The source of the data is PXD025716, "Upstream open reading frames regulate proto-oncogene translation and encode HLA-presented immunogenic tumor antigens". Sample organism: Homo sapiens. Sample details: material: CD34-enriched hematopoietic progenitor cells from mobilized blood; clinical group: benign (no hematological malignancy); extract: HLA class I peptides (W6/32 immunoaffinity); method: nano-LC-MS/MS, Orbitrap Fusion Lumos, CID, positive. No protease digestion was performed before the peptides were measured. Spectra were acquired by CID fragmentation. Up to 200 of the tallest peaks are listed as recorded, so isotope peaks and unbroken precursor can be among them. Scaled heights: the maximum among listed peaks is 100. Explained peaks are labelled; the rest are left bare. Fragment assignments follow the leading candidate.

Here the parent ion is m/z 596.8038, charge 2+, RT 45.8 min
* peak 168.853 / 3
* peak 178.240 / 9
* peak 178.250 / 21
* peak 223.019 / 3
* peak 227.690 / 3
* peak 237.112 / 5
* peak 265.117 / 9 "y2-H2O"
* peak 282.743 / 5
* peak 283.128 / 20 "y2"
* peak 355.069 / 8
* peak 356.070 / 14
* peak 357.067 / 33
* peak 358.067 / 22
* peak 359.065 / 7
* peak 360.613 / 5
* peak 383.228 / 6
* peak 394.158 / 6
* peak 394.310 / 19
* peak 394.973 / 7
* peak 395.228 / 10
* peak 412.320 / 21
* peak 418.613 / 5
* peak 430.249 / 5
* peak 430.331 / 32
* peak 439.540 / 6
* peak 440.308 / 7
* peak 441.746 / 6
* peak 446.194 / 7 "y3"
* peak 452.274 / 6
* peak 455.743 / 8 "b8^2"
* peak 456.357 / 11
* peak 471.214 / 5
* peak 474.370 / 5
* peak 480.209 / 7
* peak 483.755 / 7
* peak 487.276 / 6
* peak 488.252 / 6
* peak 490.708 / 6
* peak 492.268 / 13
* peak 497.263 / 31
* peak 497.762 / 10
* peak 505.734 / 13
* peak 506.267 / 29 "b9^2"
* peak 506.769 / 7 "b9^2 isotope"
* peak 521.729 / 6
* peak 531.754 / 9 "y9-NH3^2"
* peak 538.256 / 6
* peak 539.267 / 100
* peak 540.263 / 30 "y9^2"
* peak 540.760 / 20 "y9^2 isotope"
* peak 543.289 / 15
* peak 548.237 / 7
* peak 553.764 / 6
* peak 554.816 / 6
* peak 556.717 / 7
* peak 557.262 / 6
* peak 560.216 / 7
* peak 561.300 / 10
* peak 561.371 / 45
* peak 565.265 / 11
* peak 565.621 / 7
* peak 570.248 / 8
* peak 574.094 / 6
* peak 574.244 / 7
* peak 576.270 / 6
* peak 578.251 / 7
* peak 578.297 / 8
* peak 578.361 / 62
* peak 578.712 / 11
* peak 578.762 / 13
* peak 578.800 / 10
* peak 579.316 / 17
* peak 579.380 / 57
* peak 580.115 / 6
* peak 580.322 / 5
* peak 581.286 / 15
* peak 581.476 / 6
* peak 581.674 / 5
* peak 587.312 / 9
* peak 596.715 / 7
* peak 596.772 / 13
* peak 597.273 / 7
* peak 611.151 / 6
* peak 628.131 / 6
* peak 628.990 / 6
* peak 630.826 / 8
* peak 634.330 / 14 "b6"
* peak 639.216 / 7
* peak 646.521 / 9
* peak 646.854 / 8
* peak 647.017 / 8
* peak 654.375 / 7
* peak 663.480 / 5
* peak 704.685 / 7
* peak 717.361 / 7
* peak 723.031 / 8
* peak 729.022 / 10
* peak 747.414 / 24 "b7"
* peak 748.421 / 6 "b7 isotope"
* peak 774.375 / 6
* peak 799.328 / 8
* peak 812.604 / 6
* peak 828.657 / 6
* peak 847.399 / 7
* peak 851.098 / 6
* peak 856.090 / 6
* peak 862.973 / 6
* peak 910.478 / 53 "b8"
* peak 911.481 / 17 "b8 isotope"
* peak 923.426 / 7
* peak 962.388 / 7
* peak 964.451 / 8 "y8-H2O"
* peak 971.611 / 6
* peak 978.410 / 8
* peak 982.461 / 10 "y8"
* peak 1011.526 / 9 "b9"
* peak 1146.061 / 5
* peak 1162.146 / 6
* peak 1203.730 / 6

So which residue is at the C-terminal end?
Y, tyrosine.

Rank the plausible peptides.
  LPSQAHLYTY (99%)

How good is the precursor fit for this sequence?
The m/z calculates to 596.8035, so the error is +0.5 ppm.